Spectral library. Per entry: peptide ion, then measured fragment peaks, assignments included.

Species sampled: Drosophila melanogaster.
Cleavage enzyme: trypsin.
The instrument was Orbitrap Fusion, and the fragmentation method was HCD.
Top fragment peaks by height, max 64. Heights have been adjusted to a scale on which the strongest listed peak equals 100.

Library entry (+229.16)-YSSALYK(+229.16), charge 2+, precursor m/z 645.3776
BEGIN PEAKS
136.076|2.83% = imm(Y)
173.149|4.95%
175.119|1.48%
175.156|2.64%
176.159|4.66%
186.153|5.03%
188.159|5.23%
228.097|1.37% = int SSA-H2O
229.166|2.88%
229.186|1.37%
230.170|100.00% = cleaved tag
246.108|2.17% = int SSA
248.180|7.30%
301.243|3.45%
304.179|3.66%
313.243|1.83%
318.176|2.37%
318.678|2.38%
329.238|3.23%
359.192|1.72% = int SSAL
365.238|19.05% = a1
376.275|39.70% = y1
384.223|1.40%
393.233|27.10% = b1
401.233|5.21%
433.296|1.64%
452.270|4.89% = a2
458.281|1.69%
459.284|2.04%
480.264|16.55% = b2
489.358|3.15%
539.303|5.72% = a3
539.338|35.70% = y2
549.286|3.32% = b3-H2O
567.296|19.30% = b3
588.326|3.21%
610.338|11.07% = a4
620.323|4.96% = b4-H2O
630.372|2.56%
636.373|7.11% = precursor-H2O^2
638.333|42.36% = b4
652.422|20.54% = y3
723.422|8.34% = a5
723.459|12.98% = y4
740.397|1.43%
742.403|2.44%
751.417|40.39% = b5
810.491|17.16% = y5
879.513|1.81% = y6-H2O
886.486|4.32% = a6
897.523|34.69% = y6
914.481|17.16% = b6
932.491|7.81%
960.527|4.31%
979.514|1.46%
1060.585|17.70%
1102.600|1.66%
1104.608|1.41%
1113.612|1.59%
1114.608|3.27%
1116.616|3.35%
1131.622|26.62%
1132.622|52.39%
1134.630|62.30%
END PEAKS
ID confidence: 99%

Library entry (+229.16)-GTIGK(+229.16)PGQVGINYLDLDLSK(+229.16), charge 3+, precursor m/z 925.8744
BEGIN PEAKS
120.080|4.53%
175.119|7.36%
176.159|4.32%
186.152|2.54%
188.159|6.59%
230.169|100.00% = cleaved tag
248.180|5.14%
278.113|3.88% = int NY
283.139|4.48% = int PGQ
287.191|5.91% = b1
360.243|4.32% = a2
376.274|38.18% = y1
388.238|14.51% = b2
444.305|8.90%
458.303|19.12% = b5^2
463.306|28.86% = y2
473.327|6.80% = a3
501.321|7.63% = b3
523.343|5.65%
535.341|4.83% = b7^2
543.854|2.51%
558.344|6.15% = b4
575.369|9.08%
576.390|40.45% = y3
585.372|12.14%
585.874|12.74%
599.370|28.44% = b8^2
634.905|11.30%
648.904|8.28% = b9^2
677.414|18.99% = b10^2
677.915|25.10% = b10^2 M+1
691.416|21.88% = y4
717.397|5.58%
719.957|11.61%
733.956|7.09% = b11^2
734.458|11.27% = b11^2 M+1
757.474|5.48%
758.473|8.70%
760.483|7.35%
790.977|16.98% = b12^2
791.479|32.20% = b12^2 M+1
804.500|23.44% = y5
858.513|5.42%
859.013|8.57%
872.512|5.94% = b13^2
873.012|11.65% = b13^2 M+1
887.606|10.00% = a5
915.601|19.54% = b5
919.527|17.93% = y6
920.533|19.38% = b14-NH3^2
929.555|5.18%
978.552|2.52%
986.565|8.00% = b15^2
987.065|14.11% = b15^2 M+1
1032.611|11.42% = y7
1101.122|5.12% = y16-NH3^2
1101.622|10.66% = y16-NH3^2 M+1
1195.675|5.67% = y8
1297.802|4.53%
1309.712|7.12% = y9
1310.251|6.71%
1310.750|13.57%
1480.821|6.48%
1862.022|4.50%
END PEAKS
ID confidence: 99%

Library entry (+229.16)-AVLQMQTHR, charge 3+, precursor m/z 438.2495
BEGIN PEAKS
149.074|1.09%
155.093|1.63%
156.077|1.33%
156.592|1.80% = y2^2
158.092|4.33% = y1-NH3
167.081|3.75%
167.093|1.02%
175.119|26.46% = y1
186.644|1.33%
195.087|2.18%
211.119|1.42% = int TH-CO
221.103|1.04% = int TH-H2O
230.170|11.44% = cleaved tag
239.113|6.07% = int TH
243.079|1.27%
252.145|5.26%
260.106|1.60% = int QM
262.140|1.16% = y4-H2O^2
262.632|2.06% = y4-NH3^2
273.212|9.60% = a1
277.140|1.87%
278.124|2.52%
294.167|1.29% = y2-H2O
295.151|6.81% = y2-NH3
301.207|48.14% = b1
312.177|9.52% = y2
322.150|1.39%
349.161|1.21% = int QTH-H2O
350.145|2.14%
353.193|1.20%
367.172|1.63% = int QTH
369.199|1.77%
372.280|21.20% = a2
376.275|1.61%
395.215|1.27% = y3-H2O
396.198|4.00% = y3-NH3
399.272|1.73%
399.291|2.51%
400.275|100.00% = b2
413.225|19.93% = y3
464.224|2.16%
485.364|6.99% = a3
506.246|2.49%
507.230|2.89%
513.359|49.07% = b3
523.273|4.79% = y4-H2O
524.257|12.04% = y4-NH3
530.386|12.08%
541.283|19.07% = y4
546.380|1.02%
613.423|4.89% = a4
624.391|1.29% = b4-NH3
637.287|1.92%
641.418|21.45% = b4
654.314|1.40% = y5-H2O
655.296|3.50% = y5-NH3
667.433|2.75%
672.324|19.42% = y5
727.437|2.51%
766.328|3.37%
772.458|1.74% = b5
783.355|7.21% = y6-NH3
800.383|3.62% = y6
854.378|5.04%
END PEAKS
ID confidence: 99%

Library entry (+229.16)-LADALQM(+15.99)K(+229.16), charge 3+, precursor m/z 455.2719
BEGIN PEAKS
120.081|8.48%
136.075|1.15%
156.076|1.32%
167.081|3.24%
175.119|2.79%
176.160|1.36%
188.159|1.16%
195.076|8.00%
230.160|4.95%
230.170|27.29% = cleaved tag
231.097|1.62%
248.180|2.77%
259.074|1.57%
273.212|1.54%
285.183|5.86%
285.675|4.99%
288.202|1.14%
301.243|6.99%
306.159|1.99%
309.681|2.41%
315.258|4.48% = a1
317.182|6.12%
318.686|5.74%
329.238|2.23%
332.683|3.67%
333.212|1.56%
343.253|8.70% = b1
350.685|7.64%
359.248|1.28% = y1-NH3
364.682|1.61%
376.274|46.44% = y1
386.259|2.11%
388.298|1.23%
402.963|1.20%
412.274|1.16%
414.290|7.34% = b2
431.316|1.71%
432.288|2.50%
457.332|2.69%
459.311|27.98% = y2-CH4SO
476.273|1.57%
488.301|1.75%
489.358|14.58%
523.310|11.51% = y2
527.301|13.71%
529.317|100.00% = b3
543.319|1.19%
544.327|1.35%
569.360|1.55%
570.343|24.43%
572.359|8.03% = a4
587.370|13.62% = y3-CH4SO
591.299|3.75%
599.346|1.16%
600.354|67.58% = b4
605.348|1.34%
634.342|5.69% = y3-NH3
636.426|7.54%
651.368|3.87% = y3
664.360|3.15%
685.443|5.39% = a5
713.438|10.41% = b5
728.359|1.46%
841.496|1.16% = b6
END PEAKS
ID confidence: 99%

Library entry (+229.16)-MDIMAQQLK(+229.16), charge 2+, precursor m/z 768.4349
BEGIN PEAKS
173.149|3.14%
175.119|3.74%
175.156|2.90%
176.159|5.26%
186.153|3.82%
188.159|7.25%
225.123|3.03%
230.170|96.53% = cleaved tag
243.133|4.75%
248.180|6.81%
296.160|6.24%
301.243|3.05%
314.170|16.39%
333.215|11.41% = a1
361.210|17.71% = b1
376.275|53.96% = y1
385.207|17.69%
404.252|5.31%
447.312|3.25%
476.236|100.00% = b2
477.322|4.20%
484.275|6.45%
489.359|24.99% = y2
541.317|7.37%
561.325|7.74% = a3
573.354|11.88%
589.320|35.66% = b3
600.390|5.15% = y3-NH3
617.417|20.63% = y3
637.353|3.85%
656.392|5.63%
657.448|8.77%
692.365|5.62% = a4
704.395|6.29%
720.360|39.72% = b4
728.449|5.39% = y4-NH3
735.967|5.86%
736.468|12.03%
745.475|16.49% = y4
759.925|7.67% = precursor-NH3^2
763.404|5.20% = a5
791.397|32.13% = b5
793.451|3.48%
808.424|7.94%
816.513|25.43% = y5
841.456|3.30%
891.462|7.44% = a6
919.456|28.90% = b6
924.490|6.40%
931.619|3.20%
936.482|8.81%
947.553|22.63% = y6
1019.519|5.85% = a7
1047.514|23.59% = b7
1060.636|16.11% = y7
1160.598|10.20% = b8
1175.663|10.31% = y8
1306.703|7.60%
1360.719|3.16%
1361.717|4.91%
1363.724|3.44%
1377.739|12.05%
1378.740|26.02%
1380.746|23.21%
END PEAKS
ID confidence: 99%